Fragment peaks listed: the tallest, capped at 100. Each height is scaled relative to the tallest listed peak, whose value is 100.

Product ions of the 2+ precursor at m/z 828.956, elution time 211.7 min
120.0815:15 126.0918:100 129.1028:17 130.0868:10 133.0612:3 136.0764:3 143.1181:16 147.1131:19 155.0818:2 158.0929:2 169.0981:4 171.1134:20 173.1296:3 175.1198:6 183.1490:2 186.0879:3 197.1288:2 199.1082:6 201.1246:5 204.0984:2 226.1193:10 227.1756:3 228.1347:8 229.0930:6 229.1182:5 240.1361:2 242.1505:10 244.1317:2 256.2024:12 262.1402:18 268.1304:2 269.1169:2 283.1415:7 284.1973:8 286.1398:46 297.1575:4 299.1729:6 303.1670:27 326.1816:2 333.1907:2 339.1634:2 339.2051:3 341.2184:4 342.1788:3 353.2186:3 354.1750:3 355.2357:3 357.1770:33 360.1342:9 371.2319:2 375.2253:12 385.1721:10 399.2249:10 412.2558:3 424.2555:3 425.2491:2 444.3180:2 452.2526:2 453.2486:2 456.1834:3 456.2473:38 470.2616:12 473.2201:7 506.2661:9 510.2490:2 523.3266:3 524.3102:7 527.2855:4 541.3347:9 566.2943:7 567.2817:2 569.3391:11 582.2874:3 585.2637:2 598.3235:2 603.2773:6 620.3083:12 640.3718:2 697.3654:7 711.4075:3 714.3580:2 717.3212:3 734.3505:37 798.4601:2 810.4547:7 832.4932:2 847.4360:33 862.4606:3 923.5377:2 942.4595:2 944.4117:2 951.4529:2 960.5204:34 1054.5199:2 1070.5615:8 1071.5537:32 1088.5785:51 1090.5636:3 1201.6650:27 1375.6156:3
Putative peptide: VADK[Acetyl]IQLINNMLDK
Match probability: 98%
PTMs: acetylation on K4 | Theoretical neutral mass: 1655.8916 Da | Bond coverage: 12 of 13 | Protein's organism: Homo sapiens
What each peak is: 126.0918 is imm(K(ac)-NH3), 129.1028 is y1-H2O, 130.0868 is y1-NH3, 143.1181 is a2, 147.1131 is y1, 171.1134 is b2, 201.1246 is int(LD-CO), 227.1756 is int(LI), 228.1347 is int(IN), 229.0930 is int(NN), 229.1182 is int(LD), 242.1505 is int(IQ), 244.1317 is y2-H2O, 256.2024 is int(K[Acetyl]I-CO), 262.1402 is y2, 268.1304 is b3-H2O, 284.1973 is int(K[Acetyl]I), 286.1398 is b3, 341.2184 is int(LIN), 342.1788 is int(INN), 355.2357 is int(IQL), 357.1770 is int(ADK[Acetyl]), 360.1342 is int(NNM), 375.2253 is y3, 399.2249 is int(DK[Acetyl]I), 412.2558 is int(K[Acetyl]IQ), 456.2473 is b4, 470.2616 is int(ADK[Acetyl]I), 473.2201 is int(INNM), 506.2661 is y4, 527.2855 is int(DK[Acetyl]IQ), 603.2773 is y5-NH3, 620.3083 is y5, 717.3212 is y6-NH3, 734.3505 is y6, 847.4360 is y7, 960.5204 is y8, 1070.5615 is y9-H2O, 1071.5537 is y9-NH3, 1088.5785 is y9, 1201.6650 is y10

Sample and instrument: The biological source of the sample is Homo sapiens. The sample: material: cell line; strain: CAOV3. The peptides result from digestion with trypsin. Fragmentation = HCD.